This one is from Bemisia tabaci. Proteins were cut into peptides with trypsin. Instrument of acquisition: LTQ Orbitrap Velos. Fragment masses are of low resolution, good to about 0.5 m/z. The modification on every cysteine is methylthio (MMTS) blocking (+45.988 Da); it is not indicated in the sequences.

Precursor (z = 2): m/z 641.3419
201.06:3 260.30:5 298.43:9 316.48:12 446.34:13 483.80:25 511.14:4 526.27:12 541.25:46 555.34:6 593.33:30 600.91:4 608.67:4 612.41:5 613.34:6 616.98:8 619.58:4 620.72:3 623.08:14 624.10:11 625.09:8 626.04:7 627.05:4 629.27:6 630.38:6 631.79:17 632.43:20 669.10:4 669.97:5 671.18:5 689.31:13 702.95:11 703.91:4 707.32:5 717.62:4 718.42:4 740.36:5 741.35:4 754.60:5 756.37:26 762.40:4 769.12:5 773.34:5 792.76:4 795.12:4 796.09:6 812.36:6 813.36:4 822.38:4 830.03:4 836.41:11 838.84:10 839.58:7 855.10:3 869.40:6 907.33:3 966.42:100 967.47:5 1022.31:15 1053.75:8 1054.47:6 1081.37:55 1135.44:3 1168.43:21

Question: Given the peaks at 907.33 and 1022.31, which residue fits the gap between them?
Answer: Spacing 114.98 -> aspartate (D), residue mass 115.03.

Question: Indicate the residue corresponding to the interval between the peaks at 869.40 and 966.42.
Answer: Taking the difference yields 97.02, in agreement with proline (P), residue mass 97.05.

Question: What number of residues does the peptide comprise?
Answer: 11 amino acid residues.

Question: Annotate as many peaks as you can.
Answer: 260.30: y2; 446.34: y4; 593.33: y5; 756.37: y6; 869.40: y7; 966.42: y8; 483.80: y8++; 1081.37: y9; 541.25: y9++; 1168.43: y10; 201.06: b2; 526.27: b5; 689.31: b6; 836.41: b7; 907.33: b8; 1022.31: b9; 1135.44: b10; 632.43: prec-H2O++; 967.47: y8 isotope

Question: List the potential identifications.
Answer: ISDPLYFADLK
Posterior probability: 99%

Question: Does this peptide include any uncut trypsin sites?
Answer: Zero missed sites.

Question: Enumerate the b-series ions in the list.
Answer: b2, b5, b6, b7, b8, b9 and b10.

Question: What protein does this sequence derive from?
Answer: long-chain-fatty-acid--CoA ligase (BEMITA_LOCUS9457, A0A9P0C5U0), residues 617 to 627.